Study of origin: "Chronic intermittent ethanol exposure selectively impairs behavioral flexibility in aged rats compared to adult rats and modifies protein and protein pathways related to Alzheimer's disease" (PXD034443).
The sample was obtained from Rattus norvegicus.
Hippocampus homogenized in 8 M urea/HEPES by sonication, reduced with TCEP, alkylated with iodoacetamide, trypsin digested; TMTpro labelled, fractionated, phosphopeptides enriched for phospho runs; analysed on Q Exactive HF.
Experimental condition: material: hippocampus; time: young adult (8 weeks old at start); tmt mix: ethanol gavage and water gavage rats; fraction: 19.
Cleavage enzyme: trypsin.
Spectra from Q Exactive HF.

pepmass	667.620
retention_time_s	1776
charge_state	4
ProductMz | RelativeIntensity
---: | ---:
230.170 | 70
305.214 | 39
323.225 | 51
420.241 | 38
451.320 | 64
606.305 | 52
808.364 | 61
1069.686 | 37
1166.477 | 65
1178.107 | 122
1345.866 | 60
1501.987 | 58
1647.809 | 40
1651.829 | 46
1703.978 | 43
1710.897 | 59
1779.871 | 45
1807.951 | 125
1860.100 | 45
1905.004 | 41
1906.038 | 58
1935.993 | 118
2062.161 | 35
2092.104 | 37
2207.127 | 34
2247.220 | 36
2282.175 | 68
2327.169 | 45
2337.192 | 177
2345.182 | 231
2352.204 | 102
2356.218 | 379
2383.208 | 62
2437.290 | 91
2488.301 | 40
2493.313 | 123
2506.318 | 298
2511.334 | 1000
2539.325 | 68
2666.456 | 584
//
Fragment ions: 451.320 is y1 +K(+304.21); 1069.686 is y4 +GEK(+304.21); 1501.987 is y5 +K(+304.21); 1860.100 is y8 +END; 2062.161 is y10 +SD; 420.241 is b1 +(+304.21)-D; 606.305 is b3 +AD; 808.364 is b5 +SD; 1166.477 is b8 +END; 305.214 is intact tag
Best candidate: (+304.21)-DADSDENDK(+304.21)GEK(+304.21)K(+304.21) - probable
PTMs: a TMTpro tag on the N-terminus, a TMTpro tag on K9, a TMTpro tag on K12 and a TMTpro tag on K13 | Elemental formula: C88[13C]28H191N21[15N]8O40 | Calculated mass: 2666.4505 Da | Intensity explained: 10% | Bond coverage: 6 of 12 | Protein match: Pumilio homolog 1 (Pum1, A6ISP6) | Organism: Rattus norvegicus | Measured neutral mass: 2666.451 Da